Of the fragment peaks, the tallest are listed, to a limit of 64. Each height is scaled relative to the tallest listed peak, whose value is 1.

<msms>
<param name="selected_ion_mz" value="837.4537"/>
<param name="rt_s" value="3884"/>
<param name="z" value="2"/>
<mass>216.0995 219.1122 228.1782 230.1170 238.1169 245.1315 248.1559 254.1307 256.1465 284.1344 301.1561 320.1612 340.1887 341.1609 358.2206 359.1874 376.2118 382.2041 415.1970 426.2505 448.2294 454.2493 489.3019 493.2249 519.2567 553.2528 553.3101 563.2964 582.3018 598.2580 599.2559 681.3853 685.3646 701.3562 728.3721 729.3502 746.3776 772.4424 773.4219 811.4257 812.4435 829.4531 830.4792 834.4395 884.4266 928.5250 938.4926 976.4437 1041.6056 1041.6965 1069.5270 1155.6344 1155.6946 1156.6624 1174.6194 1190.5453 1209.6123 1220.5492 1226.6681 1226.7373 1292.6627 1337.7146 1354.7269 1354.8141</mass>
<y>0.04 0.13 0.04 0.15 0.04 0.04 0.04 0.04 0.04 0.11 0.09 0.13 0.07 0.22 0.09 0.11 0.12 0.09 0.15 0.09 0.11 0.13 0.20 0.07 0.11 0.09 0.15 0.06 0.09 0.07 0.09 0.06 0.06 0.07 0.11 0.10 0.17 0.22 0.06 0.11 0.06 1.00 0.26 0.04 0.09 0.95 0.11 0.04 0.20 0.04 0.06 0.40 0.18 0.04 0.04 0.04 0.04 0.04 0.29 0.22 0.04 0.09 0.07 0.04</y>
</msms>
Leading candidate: FATQANIVGPWIQTK (very high, 99%)
Mods: none | Elemental formula: C78H120N20O21 | Explained intensity: 56% | Backbone bonds with an ion: 11 of 14 | Observed mass: 1672.893 Da | Residues the ladder does not order: F1-A2, P10-W11, T14-K15
Fragment assignments: y7 at 829.45; y8 at 928.53; y10 at 1155.63; y11 at 1226.67; GPW internal at 341.16; y6 at 772.44; y9 at 1041.61; y4 at 489.30; b7 at 746.38; b2 at 219.11; b3 at 320.16; y3 at 376.21; y3-17 at 359.19; b5 at 519.26; b7-18 at 728.37; b7-17 at 729.35; y12-17 at 1337.71; y12 at 1354.73; y7-17 at 812.44; y2 at 248.16

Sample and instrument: The origin of the sample is Oncorhynchus mykiss. Recorded for this sample: material: posterior intestinal mucosa; treatment: Yersinia ruckeri biotype 1 (CSF007-82) bath exposure; time: 3 days post exposure; extract: FASP tryptic digest. enzyme=trypsin. Which instrument? TripleTOF 5600.